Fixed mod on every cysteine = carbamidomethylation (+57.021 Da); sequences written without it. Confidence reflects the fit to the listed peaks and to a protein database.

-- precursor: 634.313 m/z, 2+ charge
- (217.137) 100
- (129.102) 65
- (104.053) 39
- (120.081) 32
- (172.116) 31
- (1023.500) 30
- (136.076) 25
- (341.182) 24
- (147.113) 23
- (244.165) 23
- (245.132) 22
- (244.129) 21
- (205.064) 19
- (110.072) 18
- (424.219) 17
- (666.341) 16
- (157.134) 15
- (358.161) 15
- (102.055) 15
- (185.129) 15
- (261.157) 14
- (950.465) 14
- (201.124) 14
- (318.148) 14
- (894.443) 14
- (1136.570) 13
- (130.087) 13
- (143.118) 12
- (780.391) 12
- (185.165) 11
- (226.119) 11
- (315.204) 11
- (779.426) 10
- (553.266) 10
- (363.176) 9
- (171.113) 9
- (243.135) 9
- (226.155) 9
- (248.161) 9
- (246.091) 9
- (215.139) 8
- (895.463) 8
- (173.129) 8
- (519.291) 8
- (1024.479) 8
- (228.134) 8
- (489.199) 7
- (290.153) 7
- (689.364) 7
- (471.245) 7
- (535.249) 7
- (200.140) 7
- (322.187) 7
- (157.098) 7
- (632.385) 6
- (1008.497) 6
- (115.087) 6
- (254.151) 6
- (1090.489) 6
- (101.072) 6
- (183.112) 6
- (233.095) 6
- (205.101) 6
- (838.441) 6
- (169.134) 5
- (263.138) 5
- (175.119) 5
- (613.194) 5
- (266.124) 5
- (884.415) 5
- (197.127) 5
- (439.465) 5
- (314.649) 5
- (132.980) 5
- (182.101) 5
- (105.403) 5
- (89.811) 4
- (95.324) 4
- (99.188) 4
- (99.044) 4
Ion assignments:
- immonium E, 102.055
- immonium M, 104.053
- y1-18, 129.102
- y1-17, 130.087
- immonium Y, 136.076
- y1, 147.113
- a2, 217.137
- y2-17, 244.129
- b2, 245.132
- y2, 261.157
- int(IED), 358.161
- y3, 424.219
- int(IEDI), 471.245
- b4, 489.199
- y4-18, 535.249
- y4, 553.266
- y5, 666.341
- y6, 779.426
- y7, 894.443
- y8, 1023.500
- y9, 1136.570
Top hit: MIEDILEYNK
Assignment confidence: 90%
Mods: none; Chemical formula: C56H90N12O19S; Matched intensity: 47%; Backbone bonds with an ion: 9 of 9

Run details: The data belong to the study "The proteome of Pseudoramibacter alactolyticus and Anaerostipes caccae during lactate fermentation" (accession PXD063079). Species in the dataset: Anaerostipes caccae and Pseudoramibacter alactolyticus. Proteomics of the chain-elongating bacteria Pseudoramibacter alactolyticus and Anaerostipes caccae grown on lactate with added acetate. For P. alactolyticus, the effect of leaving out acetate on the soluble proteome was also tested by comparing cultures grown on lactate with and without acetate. Sample conditions: material: cells; time: mid-exponential phase. Proteins were digested with trypsin. MS instrument: Q Exactive | fragmentation: HCD.